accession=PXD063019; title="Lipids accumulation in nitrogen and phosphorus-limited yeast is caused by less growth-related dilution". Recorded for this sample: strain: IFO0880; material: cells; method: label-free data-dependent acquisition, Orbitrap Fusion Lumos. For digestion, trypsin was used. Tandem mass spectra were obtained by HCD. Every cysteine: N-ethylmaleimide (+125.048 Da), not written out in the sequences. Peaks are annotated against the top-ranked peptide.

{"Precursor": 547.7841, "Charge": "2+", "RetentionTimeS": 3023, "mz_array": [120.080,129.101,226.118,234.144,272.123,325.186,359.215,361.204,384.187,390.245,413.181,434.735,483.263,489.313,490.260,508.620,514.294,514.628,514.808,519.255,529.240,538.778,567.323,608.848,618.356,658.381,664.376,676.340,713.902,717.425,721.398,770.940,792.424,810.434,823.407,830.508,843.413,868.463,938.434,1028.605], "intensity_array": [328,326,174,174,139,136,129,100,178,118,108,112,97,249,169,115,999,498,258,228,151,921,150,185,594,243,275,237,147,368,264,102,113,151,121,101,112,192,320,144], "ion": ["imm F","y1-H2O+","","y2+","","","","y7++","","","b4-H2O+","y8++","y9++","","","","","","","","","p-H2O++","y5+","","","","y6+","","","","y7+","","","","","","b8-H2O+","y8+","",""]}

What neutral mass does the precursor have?
A neutral mass of 1093.554 Da follows from (m/z − 1.00728) × 2.

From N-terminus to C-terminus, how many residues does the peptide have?
Length: 10 residues.

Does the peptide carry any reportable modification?
None.

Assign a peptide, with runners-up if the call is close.
EPFGPPHVSK, 0.99